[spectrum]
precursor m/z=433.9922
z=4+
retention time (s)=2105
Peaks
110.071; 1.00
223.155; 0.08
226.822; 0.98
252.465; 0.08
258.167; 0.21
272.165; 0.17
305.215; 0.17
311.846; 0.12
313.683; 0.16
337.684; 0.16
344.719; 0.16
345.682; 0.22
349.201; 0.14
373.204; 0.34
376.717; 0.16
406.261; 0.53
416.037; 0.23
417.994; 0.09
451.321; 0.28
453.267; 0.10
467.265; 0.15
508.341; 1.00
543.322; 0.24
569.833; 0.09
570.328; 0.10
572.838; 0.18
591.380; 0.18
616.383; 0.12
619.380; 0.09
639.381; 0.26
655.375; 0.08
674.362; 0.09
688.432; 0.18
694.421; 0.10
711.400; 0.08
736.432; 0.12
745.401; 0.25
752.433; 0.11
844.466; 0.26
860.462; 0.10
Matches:
1) [+304.2071]-THMAVHPM[+15.9949]GK[+304.2071] (65%)
2) [+304.2071]-THMAVHP[+15.9949]MGK[+304.2071] (25%)
The fragments leave the site open.
Observed mass: 1731.940 Da
Assignments (best match): 110.071 [imm H], 508.341 [y2], 406.261 [b1], 373.204 [b4^2], 451.321 [y1], 844.466 [b5], 745.401 [b4], 543.322 [b2], 591.380 [y3-CH4SO], 688.432 [y4-CH4SO], 272.165 [b2^2], 305.215 [intact tag], 376.717 [y4^2], 337.684 [b3^2], 344.719 [y4-CH4SO^2], 752.433 [y4], 417.994 [parent-CH4SO^4], 674.362 [b3], 655.375 [y3]

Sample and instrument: Digestion enzyme: trypsin. What were the spectra measured on? Orbitrap Fusion Lumos.